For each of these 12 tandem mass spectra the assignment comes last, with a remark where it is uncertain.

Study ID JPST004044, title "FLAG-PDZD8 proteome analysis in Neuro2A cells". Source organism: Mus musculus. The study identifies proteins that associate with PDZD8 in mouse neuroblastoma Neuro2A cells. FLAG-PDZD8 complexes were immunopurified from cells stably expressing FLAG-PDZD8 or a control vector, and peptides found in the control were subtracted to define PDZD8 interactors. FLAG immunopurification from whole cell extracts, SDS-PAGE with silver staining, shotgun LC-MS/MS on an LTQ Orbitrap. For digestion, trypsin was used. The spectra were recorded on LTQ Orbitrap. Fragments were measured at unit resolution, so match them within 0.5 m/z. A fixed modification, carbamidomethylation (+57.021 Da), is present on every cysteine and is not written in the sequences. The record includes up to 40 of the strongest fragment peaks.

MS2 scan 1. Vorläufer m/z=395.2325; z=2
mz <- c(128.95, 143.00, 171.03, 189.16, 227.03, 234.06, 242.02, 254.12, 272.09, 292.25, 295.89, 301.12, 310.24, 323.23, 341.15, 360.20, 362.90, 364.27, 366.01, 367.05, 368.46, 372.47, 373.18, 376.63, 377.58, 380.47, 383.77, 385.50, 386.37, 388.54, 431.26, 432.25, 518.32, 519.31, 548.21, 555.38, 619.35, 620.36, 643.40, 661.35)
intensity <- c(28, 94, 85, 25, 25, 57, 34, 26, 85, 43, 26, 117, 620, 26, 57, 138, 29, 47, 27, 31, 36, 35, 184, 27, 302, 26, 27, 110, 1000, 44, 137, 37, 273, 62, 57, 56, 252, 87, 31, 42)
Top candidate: GLTSAGRK (prob. 0.95)
Modifications: none
Backbone bonds with an ion: 5 of 7
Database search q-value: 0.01
Measured neutral mass: 788.450 Da
Residues the ladder does not order: G1-L2, G6-R7
Peaks accounted for: 360.20 is y3; 431.26 is y4; 518.32 is y5; 619.35 is y6; 310.24 is y6(2+); 171.03 is b2; 272.09 is b3; 643.40 is b7; 301.12 is y6-H2O(2+); 254.12 is b3-H2O; 341.15 is b4-H2O; 143.00 is a2; 386.37 is precursor-H2O(2+); 432.25 is y4 13C; 519.31 is y5 13C; 620.36 is y6 13C

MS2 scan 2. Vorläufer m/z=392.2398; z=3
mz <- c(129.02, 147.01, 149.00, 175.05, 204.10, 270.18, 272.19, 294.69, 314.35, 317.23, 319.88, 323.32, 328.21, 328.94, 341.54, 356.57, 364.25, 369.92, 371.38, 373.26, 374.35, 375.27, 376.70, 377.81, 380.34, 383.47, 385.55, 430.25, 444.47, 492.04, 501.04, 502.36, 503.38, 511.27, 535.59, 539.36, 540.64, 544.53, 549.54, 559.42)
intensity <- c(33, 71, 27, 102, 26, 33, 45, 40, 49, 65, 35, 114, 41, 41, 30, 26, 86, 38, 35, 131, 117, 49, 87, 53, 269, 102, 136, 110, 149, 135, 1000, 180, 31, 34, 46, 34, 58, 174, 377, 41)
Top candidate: no peptide assigned
Measured neutral mass: 1173.698 Da

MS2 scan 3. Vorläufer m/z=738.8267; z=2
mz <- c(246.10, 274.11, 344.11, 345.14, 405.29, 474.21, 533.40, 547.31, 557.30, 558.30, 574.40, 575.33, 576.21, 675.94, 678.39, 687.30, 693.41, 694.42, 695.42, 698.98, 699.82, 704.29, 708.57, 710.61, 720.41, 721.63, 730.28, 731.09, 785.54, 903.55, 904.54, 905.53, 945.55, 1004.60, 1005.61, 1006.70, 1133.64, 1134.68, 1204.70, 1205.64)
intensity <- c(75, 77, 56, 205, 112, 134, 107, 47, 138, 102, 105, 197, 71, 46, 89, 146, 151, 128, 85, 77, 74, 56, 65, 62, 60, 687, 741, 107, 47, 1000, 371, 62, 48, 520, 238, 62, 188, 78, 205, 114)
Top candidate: none found
Measured neutral mass: 1475.639 Da

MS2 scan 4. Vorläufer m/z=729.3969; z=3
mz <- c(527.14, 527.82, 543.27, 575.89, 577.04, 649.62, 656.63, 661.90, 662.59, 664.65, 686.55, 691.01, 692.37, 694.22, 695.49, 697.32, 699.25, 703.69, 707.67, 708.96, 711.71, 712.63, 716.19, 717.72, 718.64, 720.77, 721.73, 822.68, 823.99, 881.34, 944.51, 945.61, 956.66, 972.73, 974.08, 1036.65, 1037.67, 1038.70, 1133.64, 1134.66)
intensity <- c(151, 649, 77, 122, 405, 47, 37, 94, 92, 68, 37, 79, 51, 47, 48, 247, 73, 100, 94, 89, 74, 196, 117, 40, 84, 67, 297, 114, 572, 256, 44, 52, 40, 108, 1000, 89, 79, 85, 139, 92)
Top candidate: unidentified
Measured neutral mass: 2185.169 Da

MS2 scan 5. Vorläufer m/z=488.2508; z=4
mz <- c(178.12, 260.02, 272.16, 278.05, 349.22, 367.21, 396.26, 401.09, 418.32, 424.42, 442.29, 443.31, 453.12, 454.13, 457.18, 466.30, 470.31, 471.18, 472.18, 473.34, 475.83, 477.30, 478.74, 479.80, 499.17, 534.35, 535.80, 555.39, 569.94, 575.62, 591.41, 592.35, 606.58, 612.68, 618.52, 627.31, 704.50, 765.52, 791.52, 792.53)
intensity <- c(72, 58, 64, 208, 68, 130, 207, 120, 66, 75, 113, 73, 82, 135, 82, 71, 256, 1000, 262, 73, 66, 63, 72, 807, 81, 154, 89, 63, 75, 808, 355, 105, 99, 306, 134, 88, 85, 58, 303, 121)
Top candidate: unknown
Measured neutral mass: 1948.974 Da

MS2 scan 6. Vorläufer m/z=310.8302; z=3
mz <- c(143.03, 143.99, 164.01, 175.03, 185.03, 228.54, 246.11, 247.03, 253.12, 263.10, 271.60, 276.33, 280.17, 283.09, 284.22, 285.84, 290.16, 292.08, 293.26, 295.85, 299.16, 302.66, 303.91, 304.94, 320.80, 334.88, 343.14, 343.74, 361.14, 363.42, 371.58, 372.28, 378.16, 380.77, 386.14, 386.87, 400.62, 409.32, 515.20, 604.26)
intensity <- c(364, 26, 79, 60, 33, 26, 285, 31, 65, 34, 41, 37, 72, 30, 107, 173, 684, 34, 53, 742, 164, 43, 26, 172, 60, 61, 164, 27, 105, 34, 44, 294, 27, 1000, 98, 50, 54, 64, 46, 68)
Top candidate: no reliable match
Measured neutral mass: 929.469 Da

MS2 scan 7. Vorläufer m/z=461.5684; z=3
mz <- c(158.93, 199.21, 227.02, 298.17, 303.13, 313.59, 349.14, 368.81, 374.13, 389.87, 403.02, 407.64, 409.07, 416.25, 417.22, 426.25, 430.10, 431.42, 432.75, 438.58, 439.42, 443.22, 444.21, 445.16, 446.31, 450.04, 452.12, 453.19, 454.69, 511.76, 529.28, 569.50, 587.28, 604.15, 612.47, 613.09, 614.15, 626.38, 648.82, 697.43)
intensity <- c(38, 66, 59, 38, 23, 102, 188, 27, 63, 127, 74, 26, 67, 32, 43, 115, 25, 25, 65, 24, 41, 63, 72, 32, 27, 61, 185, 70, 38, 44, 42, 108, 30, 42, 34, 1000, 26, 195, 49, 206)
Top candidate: SASDEDLKKAYR (prob. 0.90)
Modifications: none
Backbone bonds with an ion: 5 of 11
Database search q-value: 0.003
Measured neutral mass: 1381.683 Da
Residues the ladder does not order: S1-A2, E5-D6, L7-A10, Y11-R12
Peaks accounted for: 389.87 is y6(2+); 511.76 is y8(2+); 569.50 is y9(2+); 613.09 is y10(2+); 158.93 is b2; 349.14 is b10(3+)

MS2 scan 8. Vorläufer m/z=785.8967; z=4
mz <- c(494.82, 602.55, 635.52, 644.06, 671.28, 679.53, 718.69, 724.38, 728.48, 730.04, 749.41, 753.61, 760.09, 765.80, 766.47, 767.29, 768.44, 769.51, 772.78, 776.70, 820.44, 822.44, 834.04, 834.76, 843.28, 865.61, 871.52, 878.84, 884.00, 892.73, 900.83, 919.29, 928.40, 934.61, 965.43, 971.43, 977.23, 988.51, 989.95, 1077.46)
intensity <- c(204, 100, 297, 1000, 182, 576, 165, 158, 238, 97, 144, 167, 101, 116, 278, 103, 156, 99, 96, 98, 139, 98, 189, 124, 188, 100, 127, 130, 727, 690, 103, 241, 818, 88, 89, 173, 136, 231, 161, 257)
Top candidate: LVQSTDGYAGHVIIETVAPNSPAAM(ox)ADLQR (prob. 0.90)
Modifications: oxidation on M25
Backbone bonds with an ion: 7 of 29
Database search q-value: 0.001
Measured neutral mass: 3139.558 Da
Residues the ladder does not order: L1-I13, I14-T16, P19-S21, P22-A23, M25-R30
Peaks accounted for: 749.41 is y6; 820.44 is y7; 988.51 is y9; 494.82 is y9(2+); 679.53 is y13(2+); 900.83 is y17(2+); 843.28 is b16(2+); 892.73 is b17(2+); 928.40 is b18(2+); 1077.46 is b21(2+); 644.06 is y12(2+) or b6

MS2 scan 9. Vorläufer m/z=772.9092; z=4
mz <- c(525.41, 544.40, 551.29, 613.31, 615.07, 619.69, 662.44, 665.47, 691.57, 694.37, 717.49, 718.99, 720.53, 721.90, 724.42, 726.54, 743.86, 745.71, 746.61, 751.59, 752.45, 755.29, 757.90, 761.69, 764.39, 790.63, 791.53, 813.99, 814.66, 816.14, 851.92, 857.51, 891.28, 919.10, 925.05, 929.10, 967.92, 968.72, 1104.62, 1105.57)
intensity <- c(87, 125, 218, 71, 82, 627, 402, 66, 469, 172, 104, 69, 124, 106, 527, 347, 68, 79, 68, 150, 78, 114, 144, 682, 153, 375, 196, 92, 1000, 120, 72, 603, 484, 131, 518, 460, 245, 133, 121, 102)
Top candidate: TSETTEAAQVSKPQGPTFKPPVPPRPQGR (prob. 0.98)
Modifications: none
Backbone bonds with an ion: 11 of 28
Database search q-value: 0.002
Measured neutral mass: 3087.608 Da
Residues the ladder does not order: T1-S2, E3-T4, T5-A7, A8-Q9, V10-S11, P13-Q14, G15-F18, P20-V22, R25-R29
Peaks accounted for: 613.31 is y5; 551.29 is y10(2+); 615.07 is y11(2+); 816.14 is y15(2+); 619.69 is y17(3+); 662.44 is y18(3+); 724.42 is y20(3+); 891.28 is y25(3+); 967.92 is y27(3+); 720.53 is b7; 761.69 is b22(3+); 790.63 is y22(3+) or y7-NH3; 857.51 is b17(2+) or y24(3+)

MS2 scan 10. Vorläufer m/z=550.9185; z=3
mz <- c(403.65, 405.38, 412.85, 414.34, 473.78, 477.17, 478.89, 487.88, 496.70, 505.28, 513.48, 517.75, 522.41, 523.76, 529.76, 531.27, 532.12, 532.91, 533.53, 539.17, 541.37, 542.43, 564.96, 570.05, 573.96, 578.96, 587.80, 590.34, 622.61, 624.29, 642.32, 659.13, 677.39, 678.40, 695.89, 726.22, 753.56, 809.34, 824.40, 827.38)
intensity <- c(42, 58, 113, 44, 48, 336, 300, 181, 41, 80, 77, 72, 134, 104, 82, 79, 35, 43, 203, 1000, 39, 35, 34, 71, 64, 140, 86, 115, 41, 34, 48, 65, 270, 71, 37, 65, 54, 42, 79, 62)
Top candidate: EEHFVGQM(ox)SLSENK (prob. 0.90)
Modifications: oxidation on M8
Backbone bonds with an ion: 6 of 13
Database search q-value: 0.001
Measured neutral mass: 1649.734 Da
Residues the ladder does not order: E1-V5, G6-Q7, S11-E12, N13-K14
Peaks accounted for: 477.17 is y4; 590.34 is y5; 677.39 is y6; 824.40 is y7; 412.85 is y7(2+); 505.28 is y9(2+); 642.32 is b5; 827.38 is b7; 414.34 is b7(2+); 487.88 is b8(2+); 531.27 is b9(2+); 587.80 is b10(2+); 695.89 is b12(2+); 624.29 is b5-H2O; 809.34 is b7-H2O; 478.89 is b8-H2O(2+); 522.41 is b9-H2O(2+); 578.96 is b10-H2O(2+); 678.40 is y6 13C

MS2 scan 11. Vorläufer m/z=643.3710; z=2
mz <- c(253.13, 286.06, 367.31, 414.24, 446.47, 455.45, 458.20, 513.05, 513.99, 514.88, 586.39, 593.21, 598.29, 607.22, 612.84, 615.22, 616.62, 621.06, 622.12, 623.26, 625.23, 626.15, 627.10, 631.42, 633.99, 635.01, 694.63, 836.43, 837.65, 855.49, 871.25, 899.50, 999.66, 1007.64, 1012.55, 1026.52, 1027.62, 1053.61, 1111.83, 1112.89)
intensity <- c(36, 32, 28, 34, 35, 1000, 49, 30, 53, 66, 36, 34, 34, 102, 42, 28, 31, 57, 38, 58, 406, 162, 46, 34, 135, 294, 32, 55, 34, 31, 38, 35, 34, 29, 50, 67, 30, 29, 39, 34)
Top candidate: unknown
Measured neutral mass: 1284.727 Da

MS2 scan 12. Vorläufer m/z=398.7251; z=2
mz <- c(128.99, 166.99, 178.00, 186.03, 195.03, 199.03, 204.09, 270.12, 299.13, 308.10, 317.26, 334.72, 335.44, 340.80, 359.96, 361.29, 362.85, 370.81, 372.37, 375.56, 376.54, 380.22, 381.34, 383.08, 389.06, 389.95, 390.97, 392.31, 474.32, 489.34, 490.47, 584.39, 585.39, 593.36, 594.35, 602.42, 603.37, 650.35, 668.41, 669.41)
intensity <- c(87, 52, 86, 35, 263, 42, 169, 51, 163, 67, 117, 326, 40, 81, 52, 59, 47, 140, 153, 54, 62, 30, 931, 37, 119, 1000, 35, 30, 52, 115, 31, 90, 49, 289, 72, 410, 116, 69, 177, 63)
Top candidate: GHLREGK (prob. 0.75)
Measured neutral mass: 795.436 Da
Peaks accounted for: 204.09 is y2; 489.34 is y4; 602.42 is y5; 195.03 is b2; 308.10 is b3; 593.36 is b5; 650.35 is b6; 128.99 is y1-H2O; 584.39 is y5-H2O; 166.99 is a2; 389.95 is precursor-H2O(2+); 490.47 is y4 13C; 594.35 is b5 13C; 603.37 is y5 13C